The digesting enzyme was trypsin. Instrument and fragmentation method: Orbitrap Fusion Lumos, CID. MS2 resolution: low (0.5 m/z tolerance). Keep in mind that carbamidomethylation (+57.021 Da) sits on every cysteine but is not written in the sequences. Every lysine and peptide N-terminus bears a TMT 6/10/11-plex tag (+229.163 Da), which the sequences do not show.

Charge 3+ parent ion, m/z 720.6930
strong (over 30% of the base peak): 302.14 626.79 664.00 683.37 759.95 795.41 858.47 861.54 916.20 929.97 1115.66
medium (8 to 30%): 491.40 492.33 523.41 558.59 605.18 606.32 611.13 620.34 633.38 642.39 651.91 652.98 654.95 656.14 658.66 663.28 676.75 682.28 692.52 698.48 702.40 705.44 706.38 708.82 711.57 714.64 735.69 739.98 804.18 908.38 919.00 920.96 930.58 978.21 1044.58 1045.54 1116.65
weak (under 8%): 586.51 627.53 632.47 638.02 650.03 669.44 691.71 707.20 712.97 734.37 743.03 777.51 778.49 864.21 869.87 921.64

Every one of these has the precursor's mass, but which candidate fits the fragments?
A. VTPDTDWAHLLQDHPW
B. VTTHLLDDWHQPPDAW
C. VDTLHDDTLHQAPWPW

Answer: A, VTPDTDWAHLLQDHPW.

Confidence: 99%
Peak annotations: 302.14 y2+, 682.28 y5+, 795.41 y6+, 908.38 y7+, 1045.54 y8+, 523.41 y8++, 651.91 y10++, 759.95 y12++, 916.20 y15++, 642.39 b4+, 858.47 b6+, 1044.58 b7+, 1115.66 b8+, 626.79 b9++, 683.37 b10++, 739.98 b11++, 804.18 b12++, 861.54 b13++, 929.97 b14++, 777.51 y6-H2O+, 920.96 b14-H2O++, 558.59 b8++ or y9++